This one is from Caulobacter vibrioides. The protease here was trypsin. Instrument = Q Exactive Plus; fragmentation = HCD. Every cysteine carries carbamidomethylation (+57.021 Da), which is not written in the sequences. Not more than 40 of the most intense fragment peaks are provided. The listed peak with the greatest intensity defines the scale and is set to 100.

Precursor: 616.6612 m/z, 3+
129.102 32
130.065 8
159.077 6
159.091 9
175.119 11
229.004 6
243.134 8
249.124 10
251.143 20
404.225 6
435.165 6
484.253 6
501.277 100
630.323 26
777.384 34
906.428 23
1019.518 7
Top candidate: AKTKDWVLEFEPASAR [90%]
Modified residues: none
Theoretical neutral mass: 1846.9577 Da
Share of listed intensity explained: 81%
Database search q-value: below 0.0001
Taxon: Caulobacter vibrioides
Stretches of unproven order: A1-V7, A13-A15
Fragment matches: 175.119 y1, 404.225 y4, 501.277 y5, 251.143 y5²⁺, 630.323 y6, 777.384 y7, 906.428 y8, 1019.518 y9, 484.253 y5-NH3, 159.077 int. AS, 243.134 int. LE, 159.091 immonium W